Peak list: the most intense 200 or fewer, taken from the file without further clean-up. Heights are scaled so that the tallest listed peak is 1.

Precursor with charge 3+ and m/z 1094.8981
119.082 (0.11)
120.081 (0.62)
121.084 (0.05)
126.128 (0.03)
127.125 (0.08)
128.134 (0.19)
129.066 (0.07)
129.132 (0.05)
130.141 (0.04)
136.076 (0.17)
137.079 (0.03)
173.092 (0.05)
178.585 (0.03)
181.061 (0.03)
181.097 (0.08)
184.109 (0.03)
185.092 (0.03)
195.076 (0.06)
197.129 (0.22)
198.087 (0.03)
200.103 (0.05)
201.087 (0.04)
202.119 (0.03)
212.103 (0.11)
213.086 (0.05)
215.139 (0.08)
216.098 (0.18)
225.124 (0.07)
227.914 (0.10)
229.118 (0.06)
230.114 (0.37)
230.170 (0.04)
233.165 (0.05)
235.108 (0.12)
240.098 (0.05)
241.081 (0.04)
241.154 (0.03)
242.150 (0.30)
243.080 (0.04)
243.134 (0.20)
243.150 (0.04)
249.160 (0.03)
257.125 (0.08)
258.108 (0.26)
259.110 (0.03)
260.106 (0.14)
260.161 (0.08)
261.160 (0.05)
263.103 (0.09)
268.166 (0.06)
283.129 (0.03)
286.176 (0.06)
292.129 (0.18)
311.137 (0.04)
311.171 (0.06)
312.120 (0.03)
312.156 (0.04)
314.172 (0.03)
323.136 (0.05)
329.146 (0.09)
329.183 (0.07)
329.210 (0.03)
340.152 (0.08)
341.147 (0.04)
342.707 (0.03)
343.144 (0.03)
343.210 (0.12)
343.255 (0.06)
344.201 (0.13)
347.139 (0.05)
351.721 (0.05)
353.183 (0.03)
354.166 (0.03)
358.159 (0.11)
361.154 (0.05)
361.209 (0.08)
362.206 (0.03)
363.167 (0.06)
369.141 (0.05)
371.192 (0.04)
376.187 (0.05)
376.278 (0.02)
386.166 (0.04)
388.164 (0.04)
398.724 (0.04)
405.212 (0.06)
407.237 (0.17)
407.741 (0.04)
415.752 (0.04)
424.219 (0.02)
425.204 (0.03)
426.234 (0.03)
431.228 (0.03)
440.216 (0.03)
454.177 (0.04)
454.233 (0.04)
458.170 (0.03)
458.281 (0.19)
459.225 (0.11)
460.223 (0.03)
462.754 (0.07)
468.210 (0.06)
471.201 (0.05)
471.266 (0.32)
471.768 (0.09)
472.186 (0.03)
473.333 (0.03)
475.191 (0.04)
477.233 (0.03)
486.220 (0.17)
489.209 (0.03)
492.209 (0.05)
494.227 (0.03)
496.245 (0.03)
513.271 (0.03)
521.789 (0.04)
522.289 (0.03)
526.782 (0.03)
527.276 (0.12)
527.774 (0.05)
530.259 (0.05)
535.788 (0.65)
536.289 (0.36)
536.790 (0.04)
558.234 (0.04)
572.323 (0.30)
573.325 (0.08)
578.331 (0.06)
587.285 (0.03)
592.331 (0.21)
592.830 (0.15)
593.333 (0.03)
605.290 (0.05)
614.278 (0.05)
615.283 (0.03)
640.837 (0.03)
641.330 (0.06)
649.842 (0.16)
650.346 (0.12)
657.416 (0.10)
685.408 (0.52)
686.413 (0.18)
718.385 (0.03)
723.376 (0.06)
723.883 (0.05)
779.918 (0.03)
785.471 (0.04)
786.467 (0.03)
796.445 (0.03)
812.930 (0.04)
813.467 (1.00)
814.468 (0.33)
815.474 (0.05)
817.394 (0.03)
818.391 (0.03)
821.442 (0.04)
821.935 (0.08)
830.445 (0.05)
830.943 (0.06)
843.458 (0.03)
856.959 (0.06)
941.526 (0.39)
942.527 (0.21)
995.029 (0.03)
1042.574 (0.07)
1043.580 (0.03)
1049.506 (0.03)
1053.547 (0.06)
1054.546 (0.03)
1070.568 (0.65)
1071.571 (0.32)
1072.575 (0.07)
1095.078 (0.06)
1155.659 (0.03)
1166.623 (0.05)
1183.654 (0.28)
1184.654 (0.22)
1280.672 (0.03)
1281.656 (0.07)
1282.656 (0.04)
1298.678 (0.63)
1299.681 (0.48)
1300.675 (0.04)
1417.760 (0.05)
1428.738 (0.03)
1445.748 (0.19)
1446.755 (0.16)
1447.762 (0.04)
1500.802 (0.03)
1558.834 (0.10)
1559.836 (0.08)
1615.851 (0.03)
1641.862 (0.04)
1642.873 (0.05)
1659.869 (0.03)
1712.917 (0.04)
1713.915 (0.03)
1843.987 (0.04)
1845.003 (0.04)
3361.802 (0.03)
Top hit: [TMT6plex]-LDNLQQEIDFLTALYQAELSQMQTQI (confidence 0.99)
Elemental formula: C142[13C]4H233N34[15N]O48S
Calculated monoisotopic mass: 3281.6692 Da
Precursor mass error: +1.0 ppm
Share of listed intensity explained: 68%
Bond coverage: 15 of 25
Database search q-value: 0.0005
Species: Homo sapiens
Precursor neutral mass: 3281.672 Da
Cleavage: one end was not made by the enzyme
Marked peaks: 120.081 (imm(F)), 121.084 (imm(F) isotope), 126.128 (tag reporter), 127.125 (tag reporter), 128.134 (tag reporter), 129.132 (tag reporter), 130.141 (tag reporter), 136.076 (imm(Y)), 137.079 (imm(Y) isotope), 173.092 (int. TA), 197.129 (int. LT-H2O), 198.087 (int. SQ-H2O), 200.103 (int. QA), 201.087 (int. AE), 202.119 (int. QT-CO), 212.103 (int. QT-H2O), 215.139 (int. LT), 216.098 (int. SQ), 229.118 (int. ID), 230.114 (int. QT), 230.170 (intact tag), 233.165 (int. FL-CO), 235.108 (int. DF-CO), 240.098 (int. QE-H2O), 242.150 (y2-H2O), 243.134 (y2-NH3), 257.125 (int. QQ), 258.108 (int. QE), 259.110 (int. QE isotope), 260.106 (int. QM), 260.161 (y2), 261.160 (int. FL), 263.103 (int. DF), 268.166 (int. LTA-H2O), 286.176 (int. LTA), 292.129 (int. YQ), 311.137 (int. QAE-H2O), 311.171 (int. LSQ-H2O), 314.172 (int. AEL), 329.146 (int. QAE), 329.183 (int. LSQ), 340.152 (int. EID-H2O), 343.144 (int. MQT-H2O), 343.255 (b1), 347.139 (int. SQM), 353.183 (int. QEI-H2O), 358.159 (int. EID), 361.154 (int. MQT), 361.209 (y3), 362.206 (int. FLT), 363.167 (int. YQA), 371.192 (int. QEI), 376.187 (int. IDF), 386.166 (int. QQE), 388.164 (int. QMQ), 405.212 (int. LYQ), 458.281 (b2), 460.223 (int. LSQM), 477.233 (int. DFLT), 486.220 (int. QEID), 489.209 (int. QMQT), 492.209 (int. YQAE), 572.323 (b3), 573.325 (b3 isotope), 657.416 (a4), 685.408 (b4), 686.413 (b4 isotope), 785.471 (a5), 796.445 (b5-NH3), 813.467 (b5), 814.468 (b5 isotope), 815.474 (b5 2nd isotope), 817.394 (y7-H2O), 818.391 (y7-H2O isotope), 941.526 (b6), 942.527 (b6 isotope), 1042.574 (a7), 1043.580 (a7 isotope), 1053.547 (b7-NH3), 1054.546 (b7-NH3 isotope), 1070.568 (b7), 1071.571 (b7 isotope), 1072.575 (b7 2nd isotope), 1155.659 (a8), 1166.623 (b8-NH3), 1183.654 (b8), 1184.654 (b8 isotope), 1280.672 (b9-H2O), 1281.656 (b9-NH3), 1282.656 (b9-NH3 isotope), 1298.678 (b9), 1299.681 (b9 isotope), 1300.675 (b9 2nd isotope), 1417.760 (a10), 1445.748 (b10), 1446.755 (b10 isotope), 1447.762 (b10 2nd isotope), 1558.834 (b11), 1559.836 (b11 isotope), 1641.862 (b12-H2O), 1642.873 (b12-H2O isotope), 1659.869 (b12), 1712.917 (b13-H2O), 1713.915 (b13-H2O isotope), 1843.987 (b14), 1845.003 (b14 isotope)

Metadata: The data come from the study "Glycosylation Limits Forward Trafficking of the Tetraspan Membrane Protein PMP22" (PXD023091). The sample under study is from Homo sapiens. Recorded for this sample: strain: HEK293; material: cell lysate; treatment: anti-myc co-immunoprecipitation (PMP22 bait); extract: anti-myc immunoprecipitate; method: TMT 6-plex, MudPIT LC-MS/MS. Enzyme used for proteolysis: trypsin. The spectra were recorded with HCD fragmentation.